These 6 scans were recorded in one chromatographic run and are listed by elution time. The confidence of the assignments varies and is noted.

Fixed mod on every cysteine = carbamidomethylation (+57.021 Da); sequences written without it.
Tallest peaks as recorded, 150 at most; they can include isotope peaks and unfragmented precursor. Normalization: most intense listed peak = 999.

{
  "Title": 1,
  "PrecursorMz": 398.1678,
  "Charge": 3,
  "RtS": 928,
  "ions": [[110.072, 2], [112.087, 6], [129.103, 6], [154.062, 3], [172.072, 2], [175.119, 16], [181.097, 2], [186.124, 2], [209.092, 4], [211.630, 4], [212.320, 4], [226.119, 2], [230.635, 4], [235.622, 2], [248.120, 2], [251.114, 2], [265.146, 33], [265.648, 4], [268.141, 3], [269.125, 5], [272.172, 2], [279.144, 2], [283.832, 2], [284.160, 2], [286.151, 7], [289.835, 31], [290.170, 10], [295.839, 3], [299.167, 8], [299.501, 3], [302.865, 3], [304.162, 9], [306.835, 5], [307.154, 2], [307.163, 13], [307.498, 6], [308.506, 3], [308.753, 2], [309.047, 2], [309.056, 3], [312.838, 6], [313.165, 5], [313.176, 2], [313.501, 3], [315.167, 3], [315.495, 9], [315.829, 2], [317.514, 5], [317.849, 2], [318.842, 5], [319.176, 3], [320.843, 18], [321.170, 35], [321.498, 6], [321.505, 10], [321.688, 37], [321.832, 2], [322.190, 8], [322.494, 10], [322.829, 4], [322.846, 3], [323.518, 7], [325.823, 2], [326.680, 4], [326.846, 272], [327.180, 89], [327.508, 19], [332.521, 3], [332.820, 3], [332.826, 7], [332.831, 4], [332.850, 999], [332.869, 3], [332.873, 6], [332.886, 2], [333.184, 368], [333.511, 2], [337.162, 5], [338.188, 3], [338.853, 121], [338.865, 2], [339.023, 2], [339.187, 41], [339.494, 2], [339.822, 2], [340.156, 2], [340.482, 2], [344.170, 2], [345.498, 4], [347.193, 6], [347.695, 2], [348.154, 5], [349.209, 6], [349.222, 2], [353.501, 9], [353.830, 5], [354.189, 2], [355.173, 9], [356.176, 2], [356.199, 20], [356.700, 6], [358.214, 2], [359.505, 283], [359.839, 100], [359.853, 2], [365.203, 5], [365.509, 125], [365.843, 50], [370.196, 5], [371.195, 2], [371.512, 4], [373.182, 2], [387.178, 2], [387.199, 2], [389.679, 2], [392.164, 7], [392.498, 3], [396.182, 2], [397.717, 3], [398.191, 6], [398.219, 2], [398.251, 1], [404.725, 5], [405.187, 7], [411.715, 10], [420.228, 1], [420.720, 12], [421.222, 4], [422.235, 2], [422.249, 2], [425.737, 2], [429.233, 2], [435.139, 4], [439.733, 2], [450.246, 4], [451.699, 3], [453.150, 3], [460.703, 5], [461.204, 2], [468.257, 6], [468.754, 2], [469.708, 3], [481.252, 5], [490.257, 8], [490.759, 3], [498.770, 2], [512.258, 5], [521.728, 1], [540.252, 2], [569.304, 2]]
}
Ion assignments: [(365.509, "parent-H3PO4^3"), (365.843, "parent-H3PO4^3+i"), (321.688, "y(5)-H3PO4^2"), (265.146, "y(4)-H3PO4^2"), (175.119, "y(1)"), (304.162, "y(2)"), (355.173, "b(3)-H3PO4"), (322.190, "y(5)-H3PO4^2+i"), (405.187, "y(6)-H3PO4^2"), (286.151, "b(2)"), (392.164, "parent-H2O^3"), (468.257, "b(4)-H3PO4"), (112.087, "imm. R-NH3"), (460.703, "b(7)-H3PO4^2"), (269.125, "b(2)-NH3"), (265.648, "y(4)-H3PO4^2+i"), (230.635, "y(3)^2"), (435.139, "b(3)-H2O"), (268.141, "b(2)-H2O"), (453.150, "b(3)"), (392.498, "parent-H2O^3+i"), (396.182, "b(6)-H3PO4^2"), (356.176, "b(3)-H3PO4+i"), (461.204, "b(7)-H3PO4^2+i")]
Candidate: ERS[Phospho]LS[Phospho]RER
Estimated probability: 0.90
Intensity explained: 11%
Species: Homo sapiens
Neutral mass: 1191.482 Da

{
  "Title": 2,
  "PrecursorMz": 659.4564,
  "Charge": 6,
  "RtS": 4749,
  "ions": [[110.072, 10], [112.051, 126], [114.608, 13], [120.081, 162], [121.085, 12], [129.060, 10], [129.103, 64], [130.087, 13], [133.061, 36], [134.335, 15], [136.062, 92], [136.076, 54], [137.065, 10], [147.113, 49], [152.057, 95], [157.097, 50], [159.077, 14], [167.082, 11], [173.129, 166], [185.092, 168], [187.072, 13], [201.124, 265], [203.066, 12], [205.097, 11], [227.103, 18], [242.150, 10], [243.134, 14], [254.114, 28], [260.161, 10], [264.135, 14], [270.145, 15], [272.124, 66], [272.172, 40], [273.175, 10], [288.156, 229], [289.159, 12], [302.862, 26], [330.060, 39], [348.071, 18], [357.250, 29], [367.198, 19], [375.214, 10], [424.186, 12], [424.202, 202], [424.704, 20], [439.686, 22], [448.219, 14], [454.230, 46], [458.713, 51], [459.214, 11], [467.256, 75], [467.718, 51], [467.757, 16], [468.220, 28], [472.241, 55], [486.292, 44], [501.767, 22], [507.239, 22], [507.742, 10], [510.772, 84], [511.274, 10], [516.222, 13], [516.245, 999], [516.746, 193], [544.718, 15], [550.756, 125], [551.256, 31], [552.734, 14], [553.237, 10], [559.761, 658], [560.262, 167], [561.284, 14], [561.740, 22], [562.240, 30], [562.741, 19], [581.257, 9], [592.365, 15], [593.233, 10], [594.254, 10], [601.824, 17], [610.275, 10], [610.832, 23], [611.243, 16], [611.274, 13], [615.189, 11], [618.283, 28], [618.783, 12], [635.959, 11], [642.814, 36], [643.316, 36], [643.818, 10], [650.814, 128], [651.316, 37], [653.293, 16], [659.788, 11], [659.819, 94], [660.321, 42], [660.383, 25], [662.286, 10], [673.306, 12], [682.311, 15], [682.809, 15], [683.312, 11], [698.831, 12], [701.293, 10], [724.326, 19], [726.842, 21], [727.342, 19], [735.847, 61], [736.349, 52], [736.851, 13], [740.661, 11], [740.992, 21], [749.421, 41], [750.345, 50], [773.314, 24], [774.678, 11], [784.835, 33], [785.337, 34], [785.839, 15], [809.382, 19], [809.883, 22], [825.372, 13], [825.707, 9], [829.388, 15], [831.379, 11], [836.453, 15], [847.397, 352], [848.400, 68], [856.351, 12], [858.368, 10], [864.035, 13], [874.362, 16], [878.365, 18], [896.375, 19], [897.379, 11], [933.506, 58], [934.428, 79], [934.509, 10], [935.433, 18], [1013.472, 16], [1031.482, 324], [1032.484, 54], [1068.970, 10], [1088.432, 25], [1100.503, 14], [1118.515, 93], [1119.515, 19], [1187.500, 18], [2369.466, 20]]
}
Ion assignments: [(185.092, "b(3)-H2O^2"), (120.081, "imm. F"), (129.103, "y(1)-H2O"), (735.847, "y(13)-H3PO4^2"), (136.076, "imm. Y"), (736.349, "y(13)-H3PO4^2+i"), (147.113, "y(1)"), (642.814, "y(11)-H3PO4^2"), (643.316, "y(11)-H3PO4^2+i"), (785.337, "y(13)^2+i"), (784.835, "y(13)^2"), (357.250, "y(3)"), (618.283, "b(11)^2"), (439.686, "b(8)-H2O^2"), (809.883, "y(14)-H3PO4^2+i"), (561.740, "b(10)^2"), (896.375, "b(8)"), (809.382, "y(14)-H3PO4^2"), (878.365, "b(8)-H2O"), (682.809, "b(12)^2+i"), (785.839, "y(13)^2+2i"), (682.311, "b(12)^2"), (552.734, "b(10)-H2O^2"), (561.284, "y(10)-H3PO4^2"), (130.087, "y(1)-NH3"), (736.851, "y(13)-H3PO4^2+2i"), (618.783, "b(11)^2+i"), (121.085, "imm. F+i"), (673.306, "b(12)-H2O^2"), (897.379, "b(8)+i"), (683.312, "b(12)^2+2i"), (643.818, "y(11)-H3PO4^2+2i"), (110.072, "imm. H"), (553.237, "b(10)-H2O^2+i"), (858.368, "y(14)^2"), (610.275, "y(10)^2")]
Candidate: EKEDAHADPEIQPMKEDDGTFGEYS[Phospho]DAEDHKPLK
Estimated probability: 0.90
Intensity explained: 15%
Species: Homo sapiens
Neutral mass: 3950.695 Da

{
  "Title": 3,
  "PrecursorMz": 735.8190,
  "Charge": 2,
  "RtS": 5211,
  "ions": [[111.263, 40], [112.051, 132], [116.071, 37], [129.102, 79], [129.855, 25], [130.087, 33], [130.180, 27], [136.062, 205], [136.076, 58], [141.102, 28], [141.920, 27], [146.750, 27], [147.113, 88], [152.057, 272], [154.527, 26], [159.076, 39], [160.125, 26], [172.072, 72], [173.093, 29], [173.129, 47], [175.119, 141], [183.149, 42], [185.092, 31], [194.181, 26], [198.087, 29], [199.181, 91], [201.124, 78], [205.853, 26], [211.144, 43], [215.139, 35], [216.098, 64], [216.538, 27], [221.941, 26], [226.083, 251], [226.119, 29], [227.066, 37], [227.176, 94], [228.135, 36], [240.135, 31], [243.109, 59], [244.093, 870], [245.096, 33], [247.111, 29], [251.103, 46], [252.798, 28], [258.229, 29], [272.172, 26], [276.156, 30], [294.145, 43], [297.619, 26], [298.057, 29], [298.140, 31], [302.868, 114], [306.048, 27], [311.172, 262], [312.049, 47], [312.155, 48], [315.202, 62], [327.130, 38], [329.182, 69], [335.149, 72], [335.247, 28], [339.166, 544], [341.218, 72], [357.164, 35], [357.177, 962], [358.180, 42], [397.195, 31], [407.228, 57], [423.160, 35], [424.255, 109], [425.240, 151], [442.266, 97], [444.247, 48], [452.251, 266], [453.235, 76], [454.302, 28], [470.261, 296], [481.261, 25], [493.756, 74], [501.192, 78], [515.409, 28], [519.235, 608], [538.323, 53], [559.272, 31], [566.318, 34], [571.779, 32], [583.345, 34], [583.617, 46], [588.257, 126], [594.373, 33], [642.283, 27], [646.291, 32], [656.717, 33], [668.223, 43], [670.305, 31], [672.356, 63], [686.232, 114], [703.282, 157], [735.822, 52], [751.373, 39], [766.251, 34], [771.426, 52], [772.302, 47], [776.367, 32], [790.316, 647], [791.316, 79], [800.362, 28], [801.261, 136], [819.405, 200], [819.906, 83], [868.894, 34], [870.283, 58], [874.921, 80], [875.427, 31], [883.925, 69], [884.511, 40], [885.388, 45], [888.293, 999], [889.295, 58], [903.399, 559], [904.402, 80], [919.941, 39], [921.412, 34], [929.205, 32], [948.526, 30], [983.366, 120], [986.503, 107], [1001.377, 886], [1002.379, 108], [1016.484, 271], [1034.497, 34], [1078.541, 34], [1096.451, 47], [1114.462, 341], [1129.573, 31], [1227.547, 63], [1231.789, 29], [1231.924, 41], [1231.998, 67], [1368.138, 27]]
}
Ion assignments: [(888.293, "y(7)"), (357.177, "b(3)"), (1001.377, "y(8)"), (244.093, "b(2)"), (790.316, "y(7)-H3PO4"), (519.235, "y(4)"), (903.399, "y(8)-H3PO4"), (339.166, "b(3)-H2O"), (1114.462, "y(9)"), (470.261, "b(4)"), (1016.484, "y(9)-H3PO4"), (452.251, "b(4)-H2O"), (226.083, "b(2)-H2O"), (703.282, "y(6)-H3PO4"), (175.119, "y(1)"), (801.261, "y(6)"), (588.257, "y(5)-H3PO4"), (983.366, "y(8)-H2O"), (686.232, "y(5)"), (1002.379, "y(8)+i"), (442.266, "a(4)"), (227.176, "int. LL"), (199.181, "int. LL-CO"), (904.402, "y(8)-H3PO4+i"), (791.316, "y(7)-H3PO4+i"), (501.192, "y(8)^2"), (201.124, "int. LS"), (453.235, "b(4)-NH3"), (335.149, "y(2)"), (341.218, "int. NLL"), (329.182, "a(3)"), (216.098, "a(2)"), (1227.547, "y(10)"), (870.283, "y(7)-H2O"), (889.295, "y(7)+i"), (735.822, "parent^2"), (1096.451, "y(9)-H2O"), (173.129, "int. LS-CO"), (668.223, "y(5)-H2O"), (358.180, "b(3)+i"), (227.066, "b(2)-NH3"), (228.135, "int. NL"), (566.318, "b(5)-NH3"), (583.345, "b(5)"), (245.096, "b(2)+i"), (185.092, "int. PS"), (1129.573, "y(10)-H3PO4"), (454.302, "int. NLLL")]
Candidate: ENLLLSDS[Phospho]PSCR
Estimated probability: 0.99
Intensity explained: 67%
Species: Homo sapiens
Neutral mass: 1469.623 Da

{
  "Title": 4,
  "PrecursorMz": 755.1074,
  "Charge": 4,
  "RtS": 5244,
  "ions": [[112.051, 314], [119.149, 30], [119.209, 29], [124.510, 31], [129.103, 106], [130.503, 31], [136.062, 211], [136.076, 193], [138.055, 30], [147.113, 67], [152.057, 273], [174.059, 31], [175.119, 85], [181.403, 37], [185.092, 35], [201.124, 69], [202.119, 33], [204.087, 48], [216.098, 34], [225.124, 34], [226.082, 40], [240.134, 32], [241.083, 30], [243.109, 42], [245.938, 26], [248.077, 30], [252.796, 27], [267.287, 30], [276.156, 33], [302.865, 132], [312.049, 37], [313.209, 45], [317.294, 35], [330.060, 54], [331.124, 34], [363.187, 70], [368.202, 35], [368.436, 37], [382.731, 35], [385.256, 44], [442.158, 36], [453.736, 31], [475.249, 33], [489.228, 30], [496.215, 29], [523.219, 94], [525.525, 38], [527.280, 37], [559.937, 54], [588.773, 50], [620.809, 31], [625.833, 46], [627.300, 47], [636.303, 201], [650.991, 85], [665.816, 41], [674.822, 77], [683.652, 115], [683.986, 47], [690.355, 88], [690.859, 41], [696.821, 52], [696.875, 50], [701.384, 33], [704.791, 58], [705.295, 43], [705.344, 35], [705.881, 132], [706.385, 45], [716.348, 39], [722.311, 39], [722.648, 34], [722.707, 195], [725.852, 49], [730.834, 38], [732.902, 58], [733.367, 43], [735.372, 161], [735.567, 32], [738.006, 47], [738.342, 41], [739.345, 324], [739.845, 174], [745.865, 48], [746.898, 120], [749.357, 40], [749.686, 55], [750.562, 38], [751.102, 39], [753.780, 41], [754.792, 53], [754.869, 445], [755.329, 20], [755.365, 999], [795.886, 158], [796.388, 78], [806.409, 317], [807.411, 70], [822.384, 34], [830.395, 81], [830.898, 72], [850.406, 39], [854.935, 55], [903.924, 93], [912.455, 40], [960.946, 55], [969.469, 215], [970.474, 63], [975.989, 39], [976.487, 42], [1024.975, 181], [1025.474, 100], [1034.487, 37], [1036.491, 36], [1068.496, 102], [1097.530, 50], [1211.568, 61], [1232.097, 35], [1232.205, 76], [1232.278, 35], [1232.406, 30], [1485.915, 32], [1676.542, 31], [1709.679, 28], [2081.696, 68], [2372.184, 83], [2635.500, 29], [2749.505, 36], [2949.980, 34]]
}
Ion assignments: [(739.345, "b(13)^2"), (806.409, "y(7)"), (969.469, "y(8)"), (636.303, "y(5)"), (136.076, "imm. Y"), (1024.975, "b(18)^2"), (739.845, "b(13)^2+i"), (735.372, "y(6)"), (795.886, "b(14)^2"), (746.898, "b(14)-H3PO4^2"), (683.652, "b(18)^3"), (129.103, "y(1)-H2O"), (1025.474, "b(18)^2+i"), (523.219, "y(4)"), (903.924, "b(16)^2"), (690.355, "b(13)-H3PO4^2"), (830.395, "b(15)-H2O^2"), (796.388, "b(14)^2+i"), (674.822, "b(12)^2"), (830.898, "b(15)-H2O^2+i"), (807.411, "y(7)+i"), (363.187, "y(3)"), (201.124, "int. IS"), (147.113, "y(1)"), (970.474, "y(8)+i"), (1211.568, "y(10)"), (960.946, "b(17)^2"), (854.935, "b(16)-H3PO4^2"), (559.937, "b(15)^3"), (1097.530, "y(9)"), (738.006, "b(19)^3"), (683.986, "b(18)^3+i"), (625.833, "b(12)-H3PO4^2"), (313.209, "b(2)"), (976.487, "b(18)-H3PO4^2+i"), (243.109, "int. NQ"), (738.342, "b(19)^3+i"), (690.859, "b(13)-H3PO4^2+i"), (665.816, "b(12)-H2O^2"), (975.989, "b(18)-H3PO4^2"), (730.834, "b(13)-NH3^2"), (185.092, "int. PS"), (382.731, "b(7)-H3PO4^2"), (216.098, "int. SQ"), (331.124, "int. SEN"), (276.156, "y(2)")]
Candidate: RRPVSVS[Phospho]PSSSQEISENQYAVICSEK
Estimated probability: 0.80
Could also be: RRPVS[Phospho]VSPSSSQEISENQYAVICSEK (prob. 0.15)
The fragments leave the site open.
Species: Homo sapiens
Neutral mass: 3016.400 Da

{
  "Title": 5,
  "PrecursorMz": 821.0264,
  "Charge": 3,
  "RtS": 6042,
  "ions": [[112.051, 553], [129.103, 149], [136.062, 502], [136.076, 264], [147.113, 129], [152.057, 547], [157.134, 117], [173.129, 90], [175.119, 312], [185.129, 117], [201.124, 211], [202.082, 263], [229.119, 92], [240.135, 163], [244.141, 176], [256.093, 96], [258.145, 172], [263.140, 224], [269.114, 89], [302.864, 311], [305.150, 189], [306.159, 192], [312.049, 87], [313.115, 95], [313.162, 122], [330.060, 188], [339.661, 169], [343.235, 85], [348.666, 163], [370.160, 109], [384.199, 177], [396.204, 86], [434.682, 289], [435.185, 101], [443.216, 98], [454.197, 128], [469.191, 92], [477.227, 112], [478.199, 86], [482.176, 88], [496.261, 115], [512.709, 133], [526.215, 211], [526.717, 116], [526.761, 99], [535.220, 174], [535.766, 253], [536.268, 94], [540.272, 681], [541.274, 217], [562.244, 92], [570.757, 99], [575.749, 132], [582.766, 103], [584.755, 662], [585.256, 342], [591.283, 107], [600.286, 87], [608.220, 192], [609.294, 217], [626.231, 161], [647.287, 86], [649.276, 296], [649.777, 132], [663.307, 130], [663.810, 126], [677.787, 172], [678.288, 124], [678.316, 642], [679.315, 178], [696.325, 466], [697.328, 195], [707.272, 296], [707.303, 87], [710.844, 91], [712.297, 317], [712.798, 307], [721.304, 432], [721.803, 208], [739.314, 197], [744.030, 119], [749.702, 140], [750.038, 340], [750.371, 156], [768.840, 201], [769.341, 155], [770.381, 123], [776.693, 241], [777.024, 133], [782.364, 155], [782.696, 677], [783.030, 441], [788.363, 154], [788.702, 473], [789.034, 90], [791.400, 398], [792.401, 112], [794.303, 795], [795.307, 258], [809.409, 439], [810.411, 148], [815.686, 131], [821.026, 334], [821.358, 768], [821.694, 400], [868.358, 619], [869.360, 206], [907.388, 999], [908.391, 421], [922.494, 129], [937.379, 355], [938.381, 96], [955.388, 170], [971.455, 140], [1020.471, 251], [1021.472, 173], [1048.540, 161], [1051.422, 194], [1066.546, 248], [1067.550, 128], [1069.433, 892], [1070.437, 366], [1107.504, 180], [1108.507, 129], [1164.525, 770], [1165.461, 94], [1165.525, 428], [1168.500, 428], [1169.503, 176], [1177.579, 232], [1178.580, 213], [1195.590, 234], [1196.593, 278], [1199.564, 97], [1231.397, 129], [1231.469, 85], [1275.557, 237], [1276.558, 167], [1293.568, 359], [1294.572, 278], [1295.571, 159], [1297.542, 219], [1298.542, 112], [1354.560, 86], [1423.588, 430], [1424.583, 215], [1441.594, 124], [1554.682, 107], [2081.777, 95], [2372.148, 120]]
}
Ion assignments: [(907.388, "y(7)"), (1069.433, "b(10)"), (794.303, "y(6)"), (1164.525, "y(10)"), (821.358, "parent^3+i"), (540.272, "y(4)"), (584.755, "b(11)^2"), (868.358, "b(8)"), (696.325, "y(6)-H3PO4"), (809.409, "y(7)-H3PO4"), (721.304, "b(14)^2"), (1423.588, "b(14)-H2O"), (1165.525, "y(10)+i"), (1168.500, "b(11)"), (908.391, "y(7)+i"), (821.694, "parent^3+2i"), (1070.437, "b(10)+i"), (1293.568, "y(11)"), (937.379, "b(9)-H2O"), (585.256, "b(11)^2+i"), (821.026, "parent^3"), (712.297, "b(14)-H2O^2"), (175.119, "y(1)"), (712.798, "b(14)-H2O^2+i"), (649.276, "b(12)^2"), (707.272, "y(5)"), (434.682, "b(8)^2"), (1196.593, "y(11)-H3PO4+i"), (1294.572, "y(11)+i"), (202.082, "int. SN"), (795.307, "y(6)+i"), (535.766, "b(11)-H3PO4^2"), (1020.471, "y(8)"), (1066.546, "y(10)-H3PO4"), (1275.557, "y(11)-H2O"), (1195.590, "y(11)-H3PO4"), (1297.542, "b(12)"), (609.294, "y(5)-H3PO4"), (541.274, "y(4)+i"), (1424.583, "b(14)-H2O+i"), (201.124, "int. SL"), (526.215, "b(10)-H2O^2"), (721.803, "b(14)^2+i"), (869.360, "b(8)+i"), (768.840, "b(15)-H2O^2"), (739.314, "b(7)"), (697.328, "y(6)-H3PO4+i"), (1051.422, "b(10)-H2O"), (306.159, "y(2)"), (608.220, "b(6)-H2O"), (305.150, "y(5)-H3PO4^2"), (1107.504, "y(9)"), (384.199, "b(4)-H3PO4"), (1169.503, "b(11)+i"), (244.141, "b(2)"), (535.220, "b(10)^2"), (1021.472, "y(8)+i"), (677.787, "b(13)^2"), (258.145, "int. GSL"), (955.388, "b(9)"), (1276.558, "y(11)-H2O+i"), (240.135, "int. GSL-H2O"), (348.666, "y(6)-H3PO4^2"), (626.231, "b(6)"), (1295.571, "y(11)+2i"), (769.341, "b(15)-H2O^2+i"), (788.363, "parent-H3PO4^3"), (810.411, "y(7)-H3PO4+i"), (971.455, "b(10)-H3PO4"), (649.777, "b(12)^2+i"), (575.749, "b(11)-H2O^2"), (922.494, "y(8)-H3PO4"), (1108.507, "y(9)+i"), (454.197, "y(7)^2"), (1067.550, "y(10)-H3PO4+i"), (678.288, "b(13)^2+i"), (1441.594, "b(14)"), (770.381, "b(8)-H3PO4"), (313.162, "b(3)-H3PO4"), (526.717, "b(10)-H2O^2+i"), (1298.542, "b(12)+i"), (370.160, "b(7)^2"), (1554.682, "b(15)"), (582.766, "y(10)^2"), (435.185, "b(8)^2+i"), (443.216, "y(3)"), (1199.564, "b(12)-H3PO4"), (938.381, "b(9)-H2O+i"), (536.268, "b(11)-H3PO4^2+i"), (229.119, "int. VE"), (469.191, "b(9)-H2O^2"), (173.129, "int. SL-CO"), (482.176, "b(4)"), (600.286, "b(12)-H3PO4^2"), (478.199, "b(9)^2"), (1354.560, "b(13)"), (647.287, "y(11)^2")]
Candidate: RSS[Phospho]AGSLESNVEGSIISS[Phospho]PHMR
Estimated probability: 0.85
Could also be: RS[Phospho]SAGSLESNVEGSIISS[Phospho]PHMR (prob. 0.10)
The fragments leave the site open.
Intensity explained: 70%
Species: Homo sapiens
Neutral mass: 2460.057 Da

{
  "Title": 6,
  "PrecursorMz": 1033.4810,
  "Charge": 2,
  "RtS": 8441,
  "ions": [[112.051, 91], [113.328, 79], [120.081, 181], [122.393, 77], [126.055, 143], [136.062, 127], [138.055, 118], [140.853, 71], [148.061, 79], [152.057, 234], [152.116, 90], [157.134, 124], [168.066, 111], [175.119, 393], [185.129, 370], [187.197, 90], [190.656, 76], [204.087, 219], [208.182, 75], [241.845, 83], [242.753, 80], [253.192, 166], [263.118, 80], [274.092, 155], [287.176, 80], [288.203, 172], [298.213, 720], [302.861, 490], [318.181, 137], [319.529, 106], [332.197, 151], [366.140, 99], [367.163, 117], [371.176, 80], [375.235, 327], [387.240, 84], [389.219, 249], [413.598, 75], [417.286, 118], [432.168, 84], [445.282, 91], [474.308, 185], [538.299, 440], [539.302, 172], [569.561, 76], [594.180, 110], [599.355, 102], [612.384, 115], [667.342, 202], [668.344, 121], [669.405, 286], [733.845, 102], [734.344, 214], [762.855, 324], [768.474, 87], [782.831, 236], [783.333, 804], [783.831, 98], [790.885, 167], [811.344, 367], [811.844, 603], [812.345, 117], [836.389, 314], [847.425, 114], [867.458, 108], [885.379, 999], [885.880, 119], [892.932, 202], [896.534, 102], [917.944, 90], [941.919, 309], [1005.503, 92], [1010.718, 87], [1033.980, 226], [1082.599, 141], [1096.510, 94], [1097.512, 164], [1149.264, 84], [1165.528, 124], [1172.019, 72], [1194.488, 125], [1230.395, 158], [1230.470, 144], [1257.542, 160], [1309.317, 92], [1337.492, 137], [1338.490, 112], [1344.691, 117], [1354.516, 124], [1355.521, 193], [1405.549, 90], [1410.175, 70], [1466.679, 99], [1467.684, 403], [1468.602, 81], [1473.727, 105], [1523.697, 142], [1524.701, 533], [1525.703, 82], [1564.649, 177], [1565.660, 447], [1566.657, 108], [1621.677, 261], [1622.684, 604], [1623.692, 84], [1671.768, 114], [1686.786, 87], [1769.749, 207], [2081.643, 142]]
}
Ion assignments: [(298.213, "b(3)"), (811.844, "y(13)^2+i"), (538.299, "y(4)"), (175.119, "y(1)"), (185.129, "b(2)"), (811.344, "y(13)^2"), (375.235, "y(3)"), (1621.677, "y(13)"), (389.219, "int. AIFG"), (782.831, "y(12)^2"), (667.342, "y(5)"), (1355.521, "y(10)+i"), (120.081, "imm. F"), (1564.649, "y(12)"), (288.203, "y(2)"), (539.302, "y(4)+i"), (332.197, "int. AIF"), (1523.697, "y(13)-H3PO4"), (1337.492, "y(10)-NH3"), (318.181, "int. IFG"), (1194.488, "y(9)"), (157.134, "a(2)"), (1354.516, "y(10)"), (668.344, "y(5)+i"), (417.286, "a(4)"), (812.345, "y(13)^2+2i"), (1338.490, "y(10)-NH3+i"), (867.458, "y(7)"), (599.355, "b(6)"), (733.845, "y(12)-H3PO4^2"), (1466.679, "y(12)-H3PO4"), (1096.510, "y(9)-H3PO4"), (445.282, "b(4)"), (371.176, "int. PLC")]
Candidate: LAIFGPLCCS[Phospho]SLEYSIR
Estimated probability: 0.90
Could also be: LAIFGPLCCSS[Phospho]LEYSIR (prob. 0.05)
The fragments leave the site open.
Intensity explained: 36%
Species: Homo sapiens
Neutral mass: 2064.947 Da

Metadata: Sample from Homo sapiens. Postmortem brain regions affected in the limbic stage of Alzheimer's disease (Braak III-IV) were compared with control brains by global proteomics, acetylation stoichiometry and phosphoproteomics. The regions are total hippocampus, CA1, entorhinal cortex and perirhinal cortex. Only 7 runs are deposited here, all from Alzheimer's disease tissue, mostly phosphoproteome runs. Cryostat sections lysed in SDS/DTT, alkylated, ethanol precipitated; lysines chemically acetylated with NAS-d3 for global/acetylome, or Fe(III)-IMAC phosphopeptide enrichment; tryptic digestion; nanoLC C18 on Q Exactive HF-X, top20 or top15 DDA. Conditions of this sample: material: brain tissue, entorhinal cortex; clinical group: Alzheimer's disease (Braak stage III-IV); extract: Fe(III)-IMAC phosphopeptide enrichment. The enzyme used for digestion was trypsin. Acquired with HCD fragmentation.